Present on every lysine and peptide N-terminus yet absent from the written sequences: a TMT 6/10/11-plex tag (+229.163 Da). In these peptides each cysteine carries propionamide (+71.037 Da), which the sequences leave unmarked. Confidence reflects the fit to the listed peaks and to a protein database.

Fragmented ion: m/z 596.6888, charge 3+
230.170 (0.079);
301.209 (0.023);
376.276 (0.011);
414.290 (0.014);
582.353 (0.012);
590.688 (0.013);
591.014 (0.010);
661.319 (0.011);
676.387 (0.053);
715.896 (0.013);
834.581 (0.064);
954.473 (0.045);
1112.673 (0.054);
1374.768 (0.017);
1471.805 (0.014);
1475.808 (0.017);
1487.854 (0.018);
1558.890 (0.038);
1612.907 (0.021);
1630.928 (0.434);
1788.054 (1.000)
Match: ALFDYDKTK (prob. 99%)
Modified residues: only the fixed ones; Formula: C75[13C]12H137N14[15N]3O22; Calculated mass: 1787.0438 Da; Cleavages seen: 5 of 8; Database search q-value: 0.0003
Peak identities: 230.170 = cleaved tag | 301.209 = b1+ | 376.276 = y1+ | 414.290 = b2+ | 590.688 = prec-H2O+++ | 591.014 = prec-NH3+++ | 676.387 = b4+ | 834.581 = y3+ | 954.473 = b6+ | 1112.673 = y5+ | 1374.768 = y7+ | 1487.854 = y8+ | 1788.054 = prec+

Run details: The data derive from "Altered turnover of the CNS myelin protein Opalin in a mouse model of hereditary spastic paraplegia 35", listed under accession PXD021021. Sample origin: Mus musculus. The sample: material: brain myelin; mixed conditions: wild type and FA2H knockout at 6, 13 and 17 months. Enzyme used for proteolysis: trypsin. Note that the instrument was LTQ Orbitrap Velos. Processing: isotope clusters collapsed and converted to charge 1; other peaks left as measured.